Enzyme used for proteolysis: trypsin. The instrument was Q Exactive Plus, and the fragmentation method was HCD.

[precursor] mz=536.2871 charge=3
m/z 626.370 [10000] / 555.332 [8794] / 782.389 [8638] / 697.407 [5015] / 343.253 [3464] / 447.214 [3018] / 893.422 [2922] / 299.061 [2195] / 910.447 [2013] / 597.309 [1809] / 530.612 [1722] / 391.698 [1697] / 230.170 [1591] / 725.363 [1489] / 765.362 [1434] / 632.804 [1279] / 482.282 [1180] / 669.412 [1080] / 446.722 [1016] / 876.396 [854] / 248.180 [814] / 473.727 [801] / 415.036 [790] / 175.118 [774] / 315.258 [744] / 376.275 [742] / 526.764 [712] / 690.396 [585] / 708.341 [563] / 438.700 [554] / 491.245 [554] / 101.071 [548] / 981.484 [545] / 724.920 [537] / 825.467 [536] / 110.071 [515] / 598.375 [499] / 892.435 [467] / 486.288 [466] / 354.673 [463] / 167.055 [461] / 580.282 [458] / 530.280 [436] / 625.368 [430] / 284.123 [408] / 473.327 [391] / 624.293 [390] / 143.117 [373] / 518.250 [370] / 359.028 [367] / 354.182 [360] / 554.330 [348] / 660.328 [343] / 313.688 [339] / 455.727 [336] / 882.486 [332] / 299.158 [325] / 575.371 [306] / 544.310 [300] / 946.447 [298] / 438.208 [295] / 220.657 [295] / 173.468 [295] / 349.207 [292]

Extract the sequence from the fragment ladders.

Precursor m/z 536.2871 at 3+ works out to 1605.839 Da neutral mass.

y ions, from the C-terminus, starting at water plus a proton (19.018):
y1 175.118: +156.100 = R
y 482.282: +307.164 = a gap (residues unknown)
y 597.309: +115.027 = D
y 725.363: +128.054 = Q
y 782.389: +57.026 = G
y 910.447: +128.058 = Q
y 981.484: +71.037 = A
From the last y ion to the intact peptide (MH+): 625.36 = a gap (residues unknown)

Reading from the N-terminal end, the b series starts at a proton (1.007):
b1 343.253: +342.246 = L/I with the terminal +229.16
b3 555.332: +212.079 = a gap, perhaps D + P
b4 626.370: +71.038 = A
b5 697.407: +71.037 = A
b6 825.467: +128.060 = Q
b7 882.486: +57.019 = G

Result: (tmt)-L(212.079 Da)AAQGQD(307.164 Da)R, incomplete where a mass is shown. Read L as L or I.

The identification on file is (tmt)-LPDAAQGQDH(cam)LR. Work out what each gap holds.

212.079 = PD (calculated 212.080)
307.164 = H(cam)L (calculated 307.164)
Total: 1605.843 Da calculated, 1605.839 Da from the precursor.

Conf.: 90%
Peak assignments: 101.071 = Imm-Q | 110.071 = Imm-H | 175.118 = y1 | 230.170 = whole tag | 284.123 = PDA internal | 299.158 = y4^2 | 315.258 = a1 | 343.253 = b1 | 354.182 = y5-H2O^2 | 354.673 = y5-NH3^2 | 391.698 = y6^2 | 446.722 = y7-H2O^2 | 447.214 = y7-NH3^2 | 455.727 = y7^2 | 482.282 = y3 | 491.245 = y8^2 | 518.250 = y9-NH3^2 | 526.764 = y9^2 | 530.280 = p-H2O^3 | 530.612 = p-NH3^3 | 555.332 = b3 | 580.282 = y4-NH3 | 597.309 = y4 | 598.375 = a4 | 624.293 = y11-NH3^2 | 626.370 = b4 | 632.804 = y11^2 | 660.328 = b10^2 | 669.412 = a5 | 697.407 = b5 | 708.341 = y5-NH3 | 725.363 = y5 | 765.362 = y6-NH3 | 782.389 = y6 | 825.467 = b6 | 882.486 = b7 | 892.435 = y7-H2O | 893.422 = y7-NH3 | 910.447 = y7 | 981.484 = y8